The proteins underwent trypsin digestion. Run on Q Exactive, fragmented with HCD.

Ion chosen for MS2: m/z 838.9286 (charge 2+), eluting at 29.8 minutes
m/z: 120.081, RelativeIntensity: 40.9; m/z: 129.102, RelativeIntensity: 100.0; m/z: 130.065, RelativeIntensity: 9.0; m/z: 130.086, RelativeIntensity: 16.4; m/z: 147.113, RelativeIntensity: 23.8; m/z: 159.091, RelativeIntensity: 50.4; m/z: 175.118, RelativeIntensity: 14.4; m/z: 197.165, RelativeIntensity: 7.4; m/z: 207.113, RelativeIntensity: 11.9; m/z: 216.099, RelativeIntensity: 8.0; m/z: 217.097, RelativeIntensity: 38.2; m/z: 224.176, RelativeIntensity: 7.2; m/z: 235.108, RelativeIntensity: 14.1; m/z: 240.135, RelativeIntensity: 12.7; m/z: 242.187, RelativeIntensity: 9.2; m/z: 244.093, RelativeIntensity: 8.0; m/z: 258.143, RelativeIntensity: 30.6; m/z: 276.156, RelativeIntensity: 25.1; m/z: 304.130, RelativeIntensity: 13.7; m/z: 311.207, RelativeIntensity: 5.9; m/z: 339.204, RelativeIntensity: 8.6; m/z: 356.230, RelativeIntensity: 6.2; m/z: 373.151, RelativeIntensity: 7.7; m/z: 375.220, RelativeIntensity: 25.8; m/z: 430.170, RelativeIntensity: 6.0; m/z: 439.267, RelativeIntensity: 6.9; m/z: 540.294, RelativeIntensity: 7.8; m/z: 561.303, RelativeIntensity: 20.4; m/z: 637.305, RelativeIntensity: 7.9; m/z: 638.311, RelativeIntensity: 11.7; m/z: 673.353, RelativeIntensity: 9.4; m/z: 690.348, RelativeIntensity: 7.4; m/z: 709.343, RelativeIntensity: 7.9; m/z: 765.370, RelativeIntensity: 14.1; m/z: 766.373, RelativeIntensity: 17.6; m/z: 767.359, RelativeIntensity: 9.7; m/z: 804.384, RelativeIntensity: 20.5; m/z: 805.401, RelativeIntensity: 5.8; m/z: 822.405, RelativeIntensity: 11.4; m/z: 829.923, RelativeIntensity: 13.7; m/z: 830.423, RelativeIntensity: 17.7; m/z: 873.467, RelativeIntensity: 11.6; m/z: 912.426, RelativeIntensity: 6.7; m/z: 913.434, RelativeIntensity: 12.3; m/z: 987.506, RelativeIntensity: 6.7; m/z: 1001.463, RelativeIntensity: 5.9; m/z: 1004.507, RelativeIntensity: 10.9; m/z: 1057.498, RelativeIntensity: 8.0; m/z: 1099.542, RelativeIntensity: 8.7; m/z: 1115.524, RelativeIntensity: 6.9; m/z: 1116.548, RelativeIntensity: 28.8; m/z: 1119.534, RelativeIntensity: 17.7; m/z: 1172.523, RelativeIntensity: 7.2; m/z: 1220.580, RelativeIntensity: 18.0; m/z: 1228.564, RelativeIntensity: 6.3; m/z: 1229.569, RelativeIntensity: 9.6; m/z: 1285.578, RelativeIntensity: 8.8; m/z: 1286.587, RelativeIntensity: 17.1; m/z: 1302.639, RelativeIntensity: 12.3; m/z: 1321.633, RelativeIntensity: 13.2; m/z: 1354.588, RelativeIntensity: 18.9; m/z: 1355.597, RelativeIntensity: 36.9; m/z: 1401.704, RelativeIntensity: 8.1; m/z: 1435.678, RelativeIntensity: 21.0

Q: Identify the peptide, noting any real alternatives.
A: KLNTTDTVNEWVEK
Probability correct: 99%

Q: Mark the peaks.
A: 129.102 = y1-H2O | 130.086 = y1-NH3 | 147.113 = y1 | 159.091 = imm W | 216.099 = internal NT | 224.176 = b2-H2O | 242.187 = b2 | 244.093 = internal NE | 258.143 = y2-H2O | 276.156 = y2 | 339.204 = b3-NH3 | 356.230 = b3 | 375.220 = y3 | 430.170 = internal NEW | 439.267 = b4-H2O | 561.303 = y4 | 673.353 = b6 | 690.348 = y5 | 709.343 = y12-H2O^2+ | 766.373 = y13-NH3^2+ | 804.384 = y6 | 829.923 = precursor-H2O^2+ | 830.423 = precursor-NH3^2+ | 873.467 = b8 | 987.506 = b9 | 1004.507 = y8 | 1099.542 = b10-NH3 | 1116.548 = b10 | 1119.534 = y9 | 1220.580 = y10 | 1302.639 = b11 | 1321.633 = y11 | 1401.704 = b12 | 1435.678 = y12

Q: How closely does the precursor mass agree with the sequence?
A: The m/z should be 838.9281 in theory, so the error is +0.6 ppm.